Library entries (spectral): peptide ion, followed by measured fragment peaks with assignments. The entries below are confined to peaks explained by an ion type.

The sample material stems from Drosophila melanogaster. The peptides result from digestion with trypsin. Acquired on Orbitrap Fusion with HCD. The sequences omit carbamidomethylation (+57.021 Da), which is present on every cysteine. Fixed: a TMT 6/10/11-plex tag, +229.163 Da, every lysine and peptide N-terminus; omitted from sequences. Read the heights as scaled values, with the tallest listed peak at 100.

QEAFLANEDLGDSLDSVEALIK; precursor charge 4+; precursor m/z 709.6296
mz:376.275 int:100.0 y1
mz:489.359 int:90.6 y2
mz:705.375 int:89.9 b4
mz:558.308 int:57.8 b3
mz:818.460 int:56.3 b5
mz:120.081 int:43.2 immonium F
mz:602.443 int:32.2 y3
mz:673.480 int:30.5 y4
mz:889.498 int:25.4 b6
mz:230.170 int:22.2 tag ion
mz:802.523 int:21.4 y5
mz:229.118 int:16.3 int DL
mz:359.120 int:15.5 int NED
mz:244.092 int:13.0 int NE
mz:487.270 int:12.5 b2
mz:1230.584 int:12.2 b9-17
mz:201.123 int:11.0 int SL
mz:183.113 int:10.2 int SL-18
mz:1247.601 int:9.0 b9
mz:286.140 int:8.3 int DLG
mz:227.175 int:7.6 int LI
mz:677.385 int:7.4 a4
mz:260.087 int:7.2 int GDS
mz:316.149 int:6.8 int DSL
Assignment confidence: near certain

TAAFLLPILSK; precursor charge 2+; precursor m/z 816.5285
mz:230.170 int:100.0 tag ion
mz:120.081 int:74.8 immonium F
mz:376.275 int:73.3 y1
mz:733.443 int:31.0 b5
mz:786.530 int:30.5 y5
mz:473.294 int:17.7 b3
mz:463.309 int:16.4 y2
mz:620.358 int:14.3 b4
mz:402.257 int:9.6 b2
Assignment confidence: near certain

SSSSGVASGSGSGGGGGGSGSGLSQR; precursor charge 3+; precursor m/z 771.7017
mz:635.319 int:100.0 b5
mz:734.388 int:85.2 b6
mz:805.426 int:51.3 b7
mz:175.119 int:32.1 y1
mz:230.170 int:30.5 tag ion
mz:905.441 int:29.0 y10
mz:1019.483 int:28.9 y12
mz:704.369 int:27.3 y7
mz:1133.533 int:26.6 y14
mz:706.391 int:24.3 a6
mz:962.465 int:23.1 y11
mz:848.422 int:22.0 y9
mz:791.402 int:21.3 y8
mz:892.457 int:20.0 b8
mz:390.209 int:19.9 y3
mz:1076.508 int:19.3 y13
mz:145.061 int:17.8 int SG
mz:184.072 int:16.1 int GSG-18
mz:560.315 int:15.8 y5
mz:578.298 int:15.4 b4
mz:473.256 int:14.2 b3-18
mz:1221.563 int:10.6 y15 M+1
mz:647.344 int:10.4 y6
mz:117.066 int:10.4 int SG-28
mz:617.310 int:10.3 b5-18
mz:115.050 int:9.3 int GG
mz:491.268 int:9.2 b3
mz:1220.560 int:8.9 y15
mz:226.119 int:8.6 int SGV-18
mz:317.202 int:8.4 b1
mz:244.129 int:8.2 int SGV
mz:303.177 int:7.9 y2
mz:259.103 int:7.8 int GSGG
mz:202.082 int:7.5 int GSG
mz:216.098 int:7.4 int SQ
Assignment confidence: near certain